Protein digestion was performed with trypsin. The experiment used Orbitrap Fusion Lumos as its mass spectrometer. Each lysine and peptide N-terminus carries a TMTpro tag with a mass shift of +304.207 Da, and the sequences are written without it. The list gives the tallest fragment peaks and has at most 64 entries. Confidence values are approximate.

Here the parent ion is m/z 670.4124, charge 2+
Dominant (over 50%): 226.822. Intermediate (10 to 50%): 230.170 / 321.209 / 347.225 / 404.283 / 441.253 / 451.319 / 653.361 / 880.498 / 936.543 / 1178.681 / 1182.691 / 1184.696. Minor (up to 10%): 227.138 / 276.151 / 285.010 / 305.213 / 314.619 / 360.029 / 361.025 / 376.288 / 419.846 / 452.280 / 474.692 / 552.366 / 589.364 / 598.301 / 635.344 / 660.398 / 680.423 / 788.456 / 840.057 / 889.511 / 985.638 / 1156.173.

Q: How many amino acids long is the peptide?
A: 8 amino acid residues.

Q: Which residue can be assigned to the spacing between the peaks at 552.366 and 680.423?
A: Measured gap 128.057 versus residue mass 128.059: a match to glutamine (Q).

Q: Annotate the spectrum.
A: 451.319: y1 +K; 552.366: y2 +T; 680.423: y3 +Q; 936.543: y7; 404.283: b1 +V; 589.364: b4 +GGA; 660.398: b5 +A; 788.456: b6 +Q; 889.511: b7 +T; 376.288: a1; 305.213: whole tag

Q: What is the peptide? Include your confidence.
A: VGGAAQTK
Match probability: 0.99

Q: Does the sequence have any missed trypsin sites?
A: Count: 0.